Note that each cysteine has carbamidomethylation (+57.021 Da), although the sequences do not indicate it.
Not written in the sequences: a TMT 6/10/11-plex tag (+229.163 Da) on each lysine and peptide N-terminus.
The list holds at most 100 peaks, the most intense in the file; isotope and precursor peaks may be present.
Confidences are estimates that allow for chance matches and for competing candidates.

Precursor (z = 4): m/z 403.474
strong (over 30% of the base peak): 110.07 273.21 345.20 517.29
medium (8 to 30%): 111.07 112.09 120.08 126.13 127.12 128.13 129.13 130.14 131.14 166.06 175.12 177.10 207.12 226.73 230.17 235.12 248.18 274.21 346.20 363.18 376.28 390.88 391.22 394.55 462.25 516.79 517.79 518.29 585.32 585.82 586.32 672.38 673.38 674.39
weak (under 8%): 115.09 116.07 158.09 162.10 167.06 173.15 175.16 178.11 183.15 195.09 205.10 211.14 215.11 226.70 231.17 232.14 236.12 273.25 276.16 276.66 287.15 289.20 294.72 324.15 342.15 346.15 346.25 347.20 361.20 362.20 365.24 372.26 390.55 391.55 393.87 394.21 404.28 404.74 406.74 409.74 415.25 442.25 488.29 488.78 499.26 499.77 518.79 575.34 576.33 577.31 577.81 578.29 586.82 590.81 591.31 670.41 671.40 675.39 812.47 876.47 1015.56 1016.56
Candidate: DPHGFRPLVMGR - 99%
Modifications: only the fixed ones
Molecular formula: C69[13C]4H116N21[15N]O17S
Calculated monoisotopic mass: 1609.8714 Da
Explained intensity: 53%
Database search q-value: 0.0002
Measured neutral mass: 1609.867 Da
Assignments: 175.12 = y(1), 232.14 = y(2), 363.18 = y(3), 462.25 = y(4), 575.34 = y(5), 672.38 = y(6), 488.29 = y(8) 2+, 516.79 = y(9) 2+, 585.32 = y(10) 2+, 390.55 = y(10) 3+, 345.20 = b(1), 442.25 = b(2), 158.09 = y(1)-NH3, 215.11 = y(2)-NH3, 346.15 = y(3)-NH3, 1015.56 = y(9)-NH3, 177.10 = internal-GF-CO, 183.15 = internal-PL-CO, 195.09 = internal-HG, 205.10 = internal-GF, 207.12 = internal-PH-CO, 211.14 = internal-PL, 235.12 = internal-PH, 342.15 = internal-HGF, 361.20 = internal-GFR, 110.07 = imm(H), 112.09 = imm(R-NH3), 120.08 = imm(F), 230.17 = intact tag, 126.13 = reporter ion, 127.12 = reporter ion, 128.13 = reporter ion, 129.13 = reporter ion, 130.14 = reporter ion, 131.14 = reporter ion, 111.07 = imm(H) M+1, 231.17 = intact tag M+1, 236.12 = internal-PH M+1, 346.20 = b(1) M+1, 347.20 = b(1) M+2

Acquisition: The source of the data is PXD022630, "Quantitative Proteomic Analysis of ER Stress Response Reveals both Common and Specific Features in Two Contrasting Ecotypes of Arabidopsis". The sample analysed here came from Arabidopsis thaliana. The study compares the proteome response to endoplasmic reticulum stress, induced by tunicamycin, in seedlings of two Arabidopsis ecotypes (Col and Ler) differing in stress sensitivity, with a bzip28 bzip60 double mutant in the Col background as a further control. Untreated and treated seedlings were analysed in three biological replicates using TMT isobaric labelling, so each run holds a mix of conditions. Experimental condition: material: whole seedlings. Proteins were cut into peptides with trypsin. Acquisition: HCD on Q Exactive.